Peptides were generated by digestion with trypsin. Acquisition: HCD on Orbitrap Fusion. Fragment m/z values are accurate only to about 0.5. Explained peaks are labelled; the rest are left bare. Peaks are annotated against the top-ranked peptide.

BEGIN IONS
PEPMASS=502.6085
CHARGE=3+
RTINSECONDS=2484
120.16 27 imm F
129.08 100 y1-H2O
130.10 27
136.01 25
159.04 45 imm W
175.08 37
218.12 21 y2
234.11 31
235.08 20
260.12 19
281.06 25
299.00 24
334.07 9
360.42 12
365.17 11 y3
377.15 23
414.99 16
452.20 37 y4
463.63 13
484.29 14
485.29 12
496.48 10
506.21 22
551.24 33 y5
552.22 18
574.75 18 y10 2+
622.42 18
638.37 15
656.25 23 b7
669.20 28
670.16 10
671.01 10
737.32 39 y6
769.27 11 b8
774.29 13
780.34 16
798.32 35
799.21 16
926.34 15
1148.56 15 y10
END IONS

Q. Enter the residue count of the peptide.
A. Length: 14 residues.

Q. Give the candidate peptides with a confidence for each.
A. ATGKPNSLWVSFAK
ID confidence: firm, 99%

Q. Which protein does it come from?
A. Pre-mRNA-splicing factor SYF1 (xab2.L, A0JPH9), residues 381 to 394.